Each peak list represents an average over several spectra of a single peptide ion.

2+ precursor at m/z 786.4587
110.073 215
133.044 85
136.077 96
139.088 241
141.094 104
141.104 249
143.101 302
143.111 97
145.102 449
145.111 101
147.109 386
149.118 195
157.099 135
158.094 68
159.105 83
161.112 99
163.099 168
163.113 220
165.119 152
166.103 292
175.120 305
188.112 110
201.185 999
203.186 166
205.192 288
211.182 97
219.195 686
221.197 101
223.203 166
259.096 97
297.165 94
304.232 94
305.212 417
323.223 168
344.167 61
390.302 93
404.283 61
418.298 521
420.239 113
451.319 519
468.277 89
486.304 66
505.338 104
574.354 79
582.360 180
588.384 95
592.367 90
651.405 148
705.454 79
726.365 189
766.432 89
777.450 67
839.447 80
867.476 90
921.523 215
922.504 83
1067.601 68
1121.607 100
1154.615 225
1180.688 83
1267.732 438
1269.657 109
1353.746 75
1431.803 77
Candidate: [iTRAQ8plex]-LSSLTDAEK[iTRAQ8plex] (confidence 0.99)
Molecular formula: C54[13C]14H118N16[15N]2O23; Monoisotopic mass: 1570.9028 Da; Share of listed intensity explained: 25%; Organism: Escherichia coli; Order not fixed by the main ion series: A7-E8
Assignments: 451.319 = y1, 651.405 = y3, 766.432 = y4, 867.476 = y5, 1067.601 = y7, 1154.615 = y8, 418.298 = b1, 505.338 = b2, 592.367 = b3, 705.454 = b4, 921.523 = b6, 1121.607 = b8, 574.354 = b3-H2O, 390.302 = a1, 777.450 = precursor-H2O(2+), 305.212 = whole tag

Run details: Origin (species): Escherichia coli. Ion dissociation was performed by HCD.